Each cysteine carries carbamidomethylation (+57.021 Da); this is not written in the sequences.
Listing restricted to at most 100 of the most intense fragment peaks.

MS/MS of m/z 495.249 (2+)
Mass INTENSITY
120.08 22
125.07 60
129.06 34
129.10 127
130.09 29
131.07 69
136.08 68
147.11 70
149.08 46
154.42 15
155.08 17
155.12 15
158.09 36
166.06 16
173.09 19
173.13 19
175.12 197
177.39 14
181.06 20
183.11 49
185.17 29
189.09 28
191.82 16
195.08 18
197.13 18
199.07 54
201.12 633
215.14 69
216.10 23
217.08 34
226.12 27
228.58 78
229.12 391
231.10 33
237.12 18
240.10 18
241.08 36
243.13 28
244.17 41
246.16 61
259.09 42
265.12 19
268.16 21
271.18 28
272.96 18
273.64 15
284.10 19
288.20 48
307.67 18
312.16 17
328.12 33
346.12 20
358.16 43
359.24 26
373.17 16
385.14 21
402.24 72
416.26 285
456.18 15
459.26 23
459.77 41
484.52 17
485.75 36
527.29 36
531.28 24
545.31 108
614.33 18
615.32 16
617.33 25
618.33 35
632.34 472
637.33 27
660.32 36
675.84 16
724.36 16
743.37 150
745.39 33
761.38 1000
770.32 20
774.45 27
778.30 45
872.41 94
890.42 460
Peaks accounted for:
ion	m/z
y(1)+ +R	175.12
y(2)+ +L	288.20
y(3)+ +A	359.24
y(4)+ +G	416.26
y(5)+ +E	545.31
y(6)+ +S	632.34
y(7)+ +E	761.38
y(8)+ +E	890.42
b(2)+ +VE	229.12
b(3)+ +E	358.16
y(1)-NH3+	158.09
y(2)-NH3+	271.18
y(5)-H2O+	527.29
y(6)-H2O+	614.33
y(6)-NH3+	615.32
y(6)-H2O++	307.67
y(7)-H2O+	743.37
y(8)-H2O+	872.41
a(2)+	201.12
int. ES-CO	189.09
int. ES-H2O	199.07
int. ES	217.08
int. EE-CO	231.10
int. EE-H2O	241.08
int. EE	259.09
int. EES-H2O	328.12
int. EES	346.12
Interpretation: VEESEGALR 99%
Chemical formula: C40H68N12O17 | Theoretical neutral mass: 988.4825 Da | Cleavages seen: 8 of 8 | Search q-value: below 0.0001 | Precursor neutral mass: 988.483 Da

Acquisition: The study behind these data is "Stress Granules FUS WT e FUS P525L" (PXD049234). In terms of species, the sample is from Homo sapiens. The sample: material: stress granule immunoprecipitate; genotype: FUS P525L; treatment: anti-GFP pull-down (GFP-G3BP1); stress: sodium arsenite 0.5 mM. Digestion enzyme: trypsin. Spectra from Orbitrap Exploris 480, fragmentation method HCD.